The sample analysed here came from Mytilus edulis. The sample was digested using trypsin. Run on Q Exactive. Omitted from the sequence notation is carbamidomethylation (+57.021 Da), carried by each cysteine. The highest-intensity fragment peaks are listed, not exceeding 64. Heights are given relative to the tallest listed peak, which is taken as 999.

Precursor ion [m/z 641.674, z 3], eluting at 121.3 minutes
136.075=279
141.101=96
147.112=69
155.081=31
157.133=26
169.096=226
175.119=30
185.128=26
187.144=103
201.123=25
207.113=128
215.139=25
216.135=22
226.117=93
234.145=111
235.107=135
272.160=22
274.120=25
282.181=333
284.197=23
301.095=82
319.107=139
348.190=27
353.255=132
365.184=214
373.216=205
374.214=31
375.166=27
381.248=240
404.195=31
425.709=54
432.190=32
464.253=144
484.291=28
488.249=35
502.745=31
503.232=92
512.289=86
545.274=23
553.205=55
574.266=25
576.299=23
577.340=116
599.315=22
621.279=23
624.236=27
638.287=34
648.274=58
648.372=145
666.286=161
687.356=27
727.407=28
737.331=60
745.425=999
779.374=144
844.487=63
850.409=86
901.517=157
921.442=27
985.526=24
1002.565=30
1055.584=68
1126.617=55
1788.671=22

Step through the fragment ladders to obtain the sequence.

Charge 3+ and m/z 641.674 put the neutral mass of the precursor at 1922.000 Da.

The y series goes from the C-terminus, and its starting value is water plus a proton (19.018):
y1 147.112: +128.094 = K
y2 234.145: +87.033 = S
y3 365.184: +131.039 = M
y4 464.253: +99.069 = V
y5 577.340: +113.087 = L/I
y6 648.372: +71.032 = A
y7 745.425: +97.053 = P
y8 844.487: +99.062 = V
y9 901.517: +57.030 = G
y10 1002.565: +101.048 = T
From the final y ion to the whole peptide (MH+): 920.44 = an unresolved gap

b-ion ladder, read starting at the N-terminus, from a single proton (1.007):
b2 235.107: +234.100 = maybe A + Y, or F + S, or H + P; order not shown
b3 348.190: +113.083 = L/I
b ion 666.286: +318.096 = an unresolved gap
b ion 779.374: +113.088 = L/I
b ion 850.409: +71.035 = A
b ion 921.442: +71.033 = A

That gives [234.100]L[318.096]LAATGVPALVMSK; these steps do not settle the rest. Mass does not tell L from I, so L stands for either.

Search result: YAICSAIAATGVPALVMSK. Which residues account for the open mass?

234.100 Da is YA, whose residues add up to 234.100.
318.096 Da is C(cam)SA, whose residues add up to 318.100.
Calculated mass 1922.001 Da; observed 1922.000 Da.

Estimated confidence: 0.99
Peak identities: 147.112 [y1], 234.145 [y2], 365.184 [y3], 464.253 [y4], 577.340 [y5], 648.372 [y6], 745.425 [y7], 373.216 [y7++], 844.487 [y8], 901.517 [y9], 1002.565 [y10], 235.107 [b2], 348.190 [b3], 666.286 [b6], 779.374 [b7], 850.409 [b8], 921.442 [b9], 216.135 [y2-H2O], 727.407 [y7-H2O], 985.526 [y10-NH3], 1055.584 [y11-H2O], 1126.617 [y12-H2O], 648.274 [b6-H2O], 207.113 [a2], 141.101 [internal PA-CO], 157.133 [internal AI-CO], 169.096 [internal PA], 185.128 [internal AI], 272.160 [internal SAI], 274.120 [internal IC], 282.181 [internal PAL], 284.197 [internal ALV], 301.095 [internal CSA-H2O], 319.107 [internal CSA], 381.248 [internal VPAL], 432.190 [internal AICS], 512.289 [internal PALVM], 136.075 [Imm-Y]